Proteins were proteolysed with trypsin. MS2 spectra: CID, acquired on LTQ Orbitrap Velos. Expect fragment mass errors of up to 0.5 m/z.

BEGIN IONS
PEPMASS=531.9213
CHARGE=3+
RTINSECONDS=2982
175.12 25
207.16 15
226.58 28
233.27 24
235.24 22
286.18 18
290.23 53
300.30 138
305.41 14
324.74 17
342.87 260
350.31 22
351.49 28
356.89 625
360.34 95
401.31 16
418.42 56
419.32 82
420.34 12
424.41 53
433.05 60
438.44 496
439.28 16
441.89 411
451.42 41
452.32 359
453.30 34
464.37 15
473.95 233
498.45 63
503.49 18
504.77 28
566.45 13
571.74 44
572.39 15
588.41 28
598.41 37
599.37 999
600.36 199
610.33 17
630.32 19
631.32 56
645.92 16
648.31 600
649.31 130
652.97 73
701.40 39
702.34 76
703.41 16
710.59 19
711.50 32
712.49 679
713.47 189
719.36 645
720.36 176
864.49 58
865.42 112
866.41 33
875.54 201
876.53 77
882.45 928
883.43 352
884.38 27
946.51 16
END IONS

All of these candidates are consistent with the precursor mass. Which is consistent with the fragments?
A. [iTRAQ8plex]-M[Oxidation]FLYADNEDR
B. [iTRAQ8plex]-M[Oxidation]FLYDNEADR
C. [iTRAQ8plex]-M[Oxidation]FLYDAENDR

[iTRAQ8plex]-M[Oxidation]FLYADNEDR, listed as A. Count the b and y ions that match: 16 for A, 12 for B and 12 for C.

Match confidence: 0.99
Annotated peaks: y1+ 175.12, y2+ 290.23, b2++ 300.30, b3++ 356.89, y6++ 360.34, y3+ 419.32, y3+ iso1 420.34, a1+ 424.41, b4++ 438.44, y7++ 441.89, b1+ 452.32, b1+ iso1 453.30, b5++ 473.95, y8++ 498.45, y9++ 571.74, b7++ 588.41, b2+ 599.37, b2+ iso1 600.36, y5-NH3+ 631.32, y5+ 648.31, y5+ iso1 649.31, b8++ 652.97, y6-NH3+ 702.34, y6-NH3+ iso1 703.41, b3+ 712.49, b3+ iso1 713.47, y6+ 719.36, y6+ iso1 720.36, y7-NH3+ 865.42, y7-NH3+ iso1 866.41, b4+ 875.54, b4+ iso1 876.53, y7+ 882.45, y7+ iso1 883.43